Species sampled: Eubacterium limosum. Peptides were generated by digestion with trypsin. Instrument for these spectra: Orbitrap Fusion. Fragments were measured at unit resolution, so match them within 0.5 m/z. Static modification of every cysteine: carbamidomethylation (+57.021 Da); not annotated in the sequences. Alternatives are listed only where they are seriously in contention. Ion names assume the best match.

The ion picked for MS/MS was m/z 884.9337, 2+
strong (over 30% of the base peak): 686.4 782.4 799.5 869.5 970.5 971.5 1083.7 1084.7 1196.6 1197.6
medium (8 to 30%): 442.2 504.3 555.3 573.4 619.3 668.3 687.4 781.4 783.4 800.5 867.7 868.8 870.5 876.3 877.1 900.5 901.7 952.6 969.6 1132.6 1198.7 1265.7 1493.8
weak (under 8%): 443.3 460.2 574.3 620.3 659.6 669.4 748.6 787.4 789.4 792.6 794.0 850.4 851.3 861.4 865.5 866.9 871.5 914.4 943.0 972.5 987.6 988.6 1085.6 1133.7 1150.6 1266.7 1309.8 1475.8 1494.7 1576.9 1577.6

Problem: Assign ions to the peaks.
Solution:
970.5 y8
1083.7 y9
869.5 y7
1196.6 y10
782.4 y6
799.5 b8
1084.7 y9 13C
971.5 y8 13C
1197.6 y10 13C
686.4 b7
870.5 y7 13C
619.3 y5
900.5 b9
783.4 y6 13C
668.3 b7-H2O
876.3 precursor-H2O++
573.4 b6
1132.6 b11-H2O
687.4 b7 13C
800.5 b8 13C
969.6 b10-H2O
1265.7 b12
555.3 b6-H2O
442.2 b5-H2O
504.3 y4
1493.8 b14
901.7 b9 13C
748.6 y13++
987.6 b10
1494.7 b14 13C
1309.8 y11
574.3 b6 13C
620.3 y5 13C
1266.7 b12 13C
1475.8 b14-H2O
460.2 b5
1576.9 b15-H2O
1150.6 b11
1133.7 b11-H2O 13C

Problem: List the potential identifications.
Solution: SADADIIITSYDDITR
Confidence: 0.99